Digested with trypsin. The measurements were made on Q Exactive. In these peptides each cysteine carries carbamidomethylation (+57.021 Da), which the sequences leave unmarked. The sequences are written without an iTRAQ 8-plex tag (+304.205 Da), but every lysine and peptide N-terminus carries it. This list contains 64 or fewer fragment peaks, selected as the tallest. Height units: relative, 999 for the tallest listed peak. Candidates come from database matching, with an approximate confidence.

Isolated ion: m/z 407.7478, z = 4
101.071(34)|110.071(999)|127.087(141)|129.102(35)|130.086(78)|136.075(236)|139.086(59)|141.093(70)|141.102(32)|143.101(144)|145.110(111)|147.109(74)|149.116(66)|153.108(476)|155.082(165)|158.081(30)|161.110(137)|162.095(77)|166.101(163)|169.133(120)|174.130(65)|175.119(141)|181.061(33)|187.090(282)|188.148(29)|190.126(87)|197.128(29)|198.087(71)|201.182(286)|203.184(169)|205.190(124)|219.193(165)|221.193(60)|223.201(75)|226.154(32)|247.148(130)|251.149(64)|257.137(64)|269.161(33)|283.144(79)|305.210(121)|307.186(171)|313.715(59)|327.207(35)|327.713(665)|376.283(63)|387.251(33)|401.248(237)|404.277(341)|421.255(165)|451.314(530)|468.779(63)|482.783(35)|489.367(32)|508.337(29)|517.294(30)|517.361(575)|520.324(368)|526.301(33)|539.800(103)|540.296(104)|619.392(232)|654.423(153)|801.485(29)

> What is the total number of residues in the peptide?
A total of 8 residues.

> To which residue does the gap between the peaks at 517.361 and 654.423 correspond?
gap=137.062; residue=histidine (H); residue mass=137.059

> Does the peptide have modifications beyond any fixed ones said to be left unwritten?
No reportable modification.

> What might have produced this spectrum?
1. VLHFYNVK, confident

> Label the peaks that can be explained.
- y1, 451.314
- b1, 404.277
- b2, 517.361
- b3, 654.423
- b3^2, 327.713
- b4, 801.485
- b4^2, 401.248
- b5^2, 482.783
- b6^2, 539.800
- a1, 376.283
- a2, 489.367
- internal LH, 251.149
- Imm-H, 110.071
- Imm-Y, 136.075
- whole tag, 305.210

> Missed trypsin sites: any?
No missed sites.

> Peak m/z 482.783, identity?
For m/z 482.783, the assignment is b5^2: the first 5 residues (VLHFY), charge 2+.

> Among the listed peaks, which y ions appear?
y1.